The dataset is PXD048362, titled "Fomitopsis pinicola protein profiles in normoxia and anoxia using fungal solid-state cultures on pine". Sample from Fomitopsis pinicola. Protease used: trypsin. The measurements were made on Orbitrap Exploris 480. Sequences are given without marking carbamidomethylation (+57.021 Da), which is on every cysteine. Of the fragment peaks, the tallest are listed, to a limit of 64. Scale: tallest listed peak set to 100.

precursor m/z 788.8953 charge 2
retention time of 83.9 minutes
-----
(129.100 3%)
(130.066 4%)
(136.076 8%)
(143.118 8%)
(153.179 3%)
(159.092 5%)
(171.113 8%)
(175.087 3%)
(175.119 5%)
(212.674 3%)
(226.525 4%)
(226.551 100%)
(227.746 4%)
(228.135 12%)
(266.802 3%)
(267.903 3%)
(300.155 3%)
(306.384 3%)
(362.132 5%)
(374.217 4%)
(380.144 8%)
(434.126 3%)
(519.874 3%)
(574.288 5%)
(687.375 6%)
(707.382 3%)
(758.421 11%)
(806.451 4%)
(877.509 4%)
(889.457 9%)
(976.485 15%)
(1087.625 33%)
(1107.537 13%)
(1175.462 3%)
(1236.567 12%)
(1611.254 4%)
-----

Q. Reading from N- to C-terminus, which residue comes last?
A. It is arginine (R).

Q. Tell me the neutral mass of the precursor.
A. The value is 1575.776 Da, the product of (m/z − 1.00728) and 2.

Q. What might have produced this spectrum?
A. {"GLGLEMSMALAEAGAR": 0.99}

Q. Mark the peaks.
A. y1 (175.12), y4 (374.22), y6 (574.29), y7 (687.38), y8 (758.42), y9 (889.46), y10 (976.49), y11 (1107.54), y12 (1236.57), b2 (171.11), b3 (228.14), a2 (143.12), int GLE (300.16)

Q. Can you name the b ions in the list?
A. b2 and b3.

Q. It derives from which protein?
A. NAD-binding protein (FOMPIDRAFT_134270, S8G6S7, Fomitopsis schrenkii), residues 101 to 116.

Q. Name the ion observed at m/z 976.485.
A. m/z: 976.485 | Ion: y10 | Description: the last 10 residues (SMALAEAGAR), charge 1+

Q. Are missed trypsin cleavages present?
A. Missed cleavages: none.